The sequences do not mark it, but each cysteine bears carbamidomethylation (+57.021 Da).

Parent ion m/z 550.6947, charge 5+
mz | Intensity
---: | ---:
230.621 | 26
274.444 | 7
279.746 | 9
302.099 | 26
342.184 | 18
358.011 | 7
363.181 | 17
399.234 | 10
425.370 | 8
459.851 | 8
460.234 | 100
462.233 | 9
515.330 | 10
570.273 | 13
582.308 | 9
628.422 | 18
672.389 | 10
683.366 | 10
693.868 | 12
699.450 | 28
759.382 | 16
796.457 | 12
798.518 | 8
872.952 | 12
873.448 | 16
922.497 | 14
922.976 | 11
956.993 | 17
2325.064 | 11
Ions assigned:
230.621  y_4^2
342.184  b_5^2
363.181  y_3
460.234  y_4
570.273  b_4
582.308  b_14^3
672.389  y_6
683.366  b_5
693.868  b_11^2
759.382  b_12^2
796.457  b_6
872.952  b_14^2
873.448  b_14^2 iso1
922.497  b_15^2
956.993  b_16-18^2
Ranking:
- FREHILPDQIHMLNVSFLVPGMR, 90%
Modifications: none
Chemical formula: C125H197N35O31S2
Mass error: +0.5 ppm
Matched intensity: 64%
Bonds covered: 10 of 22
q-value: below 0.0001
Order not fixed by the main ion series: F1-H4, P7-H11, L13-N14, S16-F17, L18-V19, G21-R23

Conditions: Taxonomy: Cupriavidus metallidurans CH34. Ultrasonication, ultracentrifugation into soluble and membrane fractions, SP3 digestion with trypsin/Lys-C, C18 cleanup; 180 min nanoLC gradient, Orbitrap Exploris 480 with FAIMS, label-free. Protease used: trypsin. Instrument: Orbitrap Exploris 480, HCD.